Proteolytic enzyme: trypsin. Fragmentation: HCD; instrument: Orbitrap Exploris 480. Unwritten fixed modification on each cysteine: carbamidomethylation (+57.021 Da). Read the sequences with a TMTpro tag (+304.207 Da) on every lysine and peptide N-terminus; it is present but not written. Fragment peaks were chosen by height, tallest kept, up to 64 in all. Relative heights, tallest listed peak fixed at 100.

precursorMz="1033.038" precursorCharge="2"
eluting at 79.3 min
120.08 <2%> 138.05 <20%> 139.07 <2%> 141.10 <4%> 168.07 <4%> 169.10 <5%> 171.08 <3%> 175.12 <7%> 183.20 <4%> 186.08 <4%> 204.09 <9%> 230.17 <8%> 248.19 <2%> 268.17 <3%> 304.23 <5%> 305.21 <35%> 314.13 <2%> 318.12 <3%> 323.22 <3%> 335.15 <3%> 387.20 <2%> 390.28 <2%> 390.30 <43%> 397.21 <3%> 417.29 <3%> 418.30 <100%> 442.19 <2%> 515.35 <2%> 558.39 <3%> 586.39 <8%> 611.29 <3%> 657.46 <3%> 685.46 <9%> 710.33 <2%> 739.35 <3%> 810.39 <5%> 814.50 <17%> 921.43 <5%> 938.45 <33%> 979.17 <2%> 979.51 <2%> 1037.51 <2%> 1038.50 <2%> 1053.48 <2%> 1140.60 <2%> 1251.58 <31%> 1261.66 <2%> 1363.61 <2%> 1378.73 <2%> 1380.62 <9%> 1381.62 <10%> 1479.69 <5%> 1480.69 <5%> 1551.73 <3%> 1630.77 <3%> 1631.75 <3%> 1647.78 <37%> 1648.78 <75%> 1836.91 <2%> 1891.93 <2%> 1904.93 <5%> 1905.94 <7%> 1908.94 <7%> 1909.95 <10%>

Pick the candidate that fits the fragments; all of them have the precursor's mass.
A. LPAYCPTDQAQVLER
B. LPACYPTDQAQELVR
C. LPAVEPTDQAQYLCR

The peptide is LPAVEPTDQAQYLCR (C).

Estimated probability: 99%
Peaks accounted for:
- PA-CO internal, 141.10
- PA internal, 169.10
- y1, 175.12
- PAV internal, 268.17
- tag ion, 305.21
- PTD internal, 314.13
- y2-NH3, 318.12
- y2, 335.15
- a1, 390.30
- PAVE internal, 397.21
- b1, 418.30
- PTDQ internal, 442.19
- b2, 515.35
- a3, 558.39
- b3, 586.39
- y4, 611.29
- a4, 657.46
- b4, 685.46
- y5, 739.35
- y6, 810.39
- b5, 814.50
- y7-NH3, 921.43
- y7, 938.45
- y8, 1053.48
- y10, 1251.58
- y11, 1380.62
- y11 M+1, 1381.62
- y12, 1479.69
- y12 M+1, 1480.69
- y14, 1647.78